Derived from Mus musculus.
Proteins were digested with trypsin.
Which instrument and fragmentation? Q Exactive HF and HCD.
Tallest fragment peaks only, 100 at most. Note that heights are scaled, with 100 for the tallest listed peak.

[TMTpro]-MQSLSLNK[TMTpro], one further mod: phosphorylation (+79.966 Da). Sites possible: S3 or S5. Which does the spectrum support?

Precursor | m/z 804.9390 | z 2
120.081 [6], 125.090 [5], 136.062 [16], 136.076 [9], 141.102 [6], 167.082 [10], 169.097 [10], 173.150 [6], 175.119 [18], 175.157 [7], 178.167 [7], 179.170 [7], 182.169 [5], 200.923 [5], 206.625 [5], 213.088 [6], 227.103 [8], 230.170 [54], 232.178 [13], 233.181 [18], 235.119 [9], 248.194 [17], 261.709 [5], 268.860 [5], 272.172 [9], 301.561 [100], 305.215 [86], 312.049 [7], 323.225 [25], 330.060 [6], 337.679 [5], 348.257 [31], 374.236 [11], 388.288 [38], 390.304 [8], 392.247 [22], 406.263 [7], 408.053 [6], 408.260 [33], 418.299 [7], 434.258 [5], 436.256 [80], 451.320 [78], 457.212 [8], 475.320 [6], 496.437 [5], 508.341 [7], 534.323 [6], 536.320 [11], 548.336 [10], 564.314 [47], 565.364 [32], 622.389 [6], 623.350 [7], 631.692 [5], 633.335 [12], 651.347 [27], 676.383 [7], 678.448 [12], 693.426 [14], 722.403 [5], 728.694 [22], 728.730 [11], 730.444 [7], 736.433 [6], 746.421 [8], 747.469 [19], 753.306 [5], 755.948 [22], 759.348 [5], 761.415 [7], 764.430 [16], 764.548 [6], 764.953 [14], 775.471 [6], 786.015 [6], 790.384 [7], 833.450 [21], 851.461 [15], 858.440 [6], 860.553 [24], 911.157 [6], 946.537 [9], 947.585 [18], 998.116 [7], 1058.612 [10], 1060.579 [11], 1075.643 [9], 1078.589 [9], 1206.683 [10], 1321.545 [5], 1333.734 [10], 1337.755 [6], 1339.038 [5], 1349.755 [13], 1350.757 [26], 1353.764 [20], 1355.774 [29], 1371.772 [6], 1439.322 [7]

The residue carrying it is S5: [TMTpro]-MQSLS[Phospho]LNK[TMTpro]. Looking at b3 at 651.347 and b4 at 764.430, the match is with S5, not with S3.

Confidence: 0.99
Annotation: 305.22 cleaved tag, 374.24 y4-H3PO4²⁺, 408.26 a1, 436.26 b1, 451.32 y1, 536.32 a2, 548.34 y2-NH3, 564.31 b2, 565.36 y2, 623.35 a3, 633.34 b3-H2O, 651.35 b3, 678.45 y3, 736.43 a4, 746.42 b4-H2O, 747.47 y4-H3PO4, 755.95 prec-H3PO4²⁺, 764.43 b4, 833.45 b5-H3PO4, 860.55 y5-H3PO4, 946.54 b6-H3PO4, 947.59 y6-H3PO4, 1060.58 b7-H3PO4, 1075.64 y7-H3PO4